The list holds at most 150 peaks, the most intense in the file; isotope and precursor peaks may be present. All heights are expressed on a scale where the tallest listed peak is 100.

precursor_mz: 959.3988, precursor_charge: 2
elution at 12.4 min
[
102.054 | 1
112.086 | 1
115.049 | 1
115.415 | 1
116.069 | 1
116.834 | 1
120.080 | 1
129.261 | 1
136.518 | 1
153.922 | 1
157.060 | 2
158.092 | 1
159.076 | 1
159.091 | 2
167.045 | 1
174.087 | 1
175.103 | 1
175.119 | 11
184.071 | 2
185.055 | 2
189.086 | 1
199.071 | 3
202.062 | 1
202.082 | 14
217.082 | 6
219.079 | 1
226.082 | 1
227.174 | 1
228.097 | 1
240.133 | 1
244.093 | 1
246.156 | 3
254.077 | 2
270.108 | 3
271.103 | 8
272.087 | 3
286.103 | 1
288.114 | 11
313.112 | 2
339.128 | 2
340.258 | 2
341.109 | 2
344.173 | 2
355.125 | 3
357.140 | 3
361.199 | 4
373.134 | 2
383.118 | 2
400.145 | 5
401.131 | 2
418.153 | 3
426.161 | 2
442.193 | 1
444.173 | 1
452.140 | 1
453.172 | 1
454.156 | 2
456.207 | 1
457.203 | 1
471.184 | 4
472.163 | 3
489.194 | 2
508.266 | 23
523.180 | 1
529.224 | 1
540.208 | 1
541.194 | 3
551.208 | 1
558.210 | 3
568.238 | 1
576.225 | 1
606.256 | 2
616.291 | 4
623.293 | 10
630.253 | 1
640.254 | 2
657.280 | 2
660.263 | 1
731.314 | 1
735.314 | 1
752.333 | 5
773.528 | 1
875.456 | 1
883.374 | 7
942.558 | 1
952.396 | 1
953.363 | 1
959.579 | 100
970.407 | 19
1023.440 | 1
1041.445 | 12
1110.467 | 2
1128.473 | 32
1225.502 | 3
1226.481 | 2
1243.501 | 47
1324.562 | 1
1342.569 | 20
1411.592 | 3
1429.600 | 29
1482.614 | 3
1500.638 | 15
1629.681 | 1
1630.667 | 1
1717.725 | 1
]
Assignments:
175.119	y1+ +R
361.199	y2+ +W
508.266	y3+ +F
623.293	y4+ +D
752.333	y5+ +E
883.374	y6+ +M
970.407	y7+ +S
1041.445	y8+ +A
1128.473	y9+ +S
1243.501	y10+ +D
1342.569	y11+ +V
1429.600	y12+ +S
1500.638	y13+ +A
1629.681	y14+ +E
202.082	b2+ +SN
418.153	b4+ +SE
489.194	b5+ +A
576.225	b6+ +S
158.092	y1-NH3+
344.173	y2-NH3+
735.314	y5-NH3+
952.396	y7-H2O+
1023.440	y8-H2O+
1110.467	y9-H2O+
1225.502	y10-H2O+
1226.481	y10-NH3+
1324.562	y11-H2O+
1411.592	y12-H2O+
184.071	b2-H2O+
185.055	b2-NH3+
271.103	b3-H2O+
272.087	b3-NH3+
400.145	b4-H2O+
401.131	b4-NH3+
471.184	b5-H2O+
472.163	b5-NH3+
558.210	b6-H2O+
657.280	b7-H2O+
174.087	a2+
159.076	internal-AS
189.086	internal-SE-CO
199.071	internal-SE-H2O
217.082	internal-SE
219.079	internal-SM
102.054	immonium E
112.086	immonium R-NH3
120.080	immonium F
159.091	immonium W
Candidate: SNSEASVDSASMEDFWR (prob. 99%)
Elemental formula: C79H116N22O32S | Precursor mass error: -0.8 ppm | Matched intensity: 63% | Cleavages seen: 15 of 16 | Precursor neutral mass: 1916.783 Da

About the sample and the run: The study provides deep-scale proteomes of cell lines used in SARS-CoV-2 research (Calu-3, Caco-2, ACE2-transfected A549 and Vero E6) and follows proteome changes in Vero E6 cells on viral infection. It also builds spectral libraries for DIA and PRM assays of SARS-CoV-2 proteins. Proteolytic enzyme: trypsin. Measured on Orbitrap Fusion Lumos.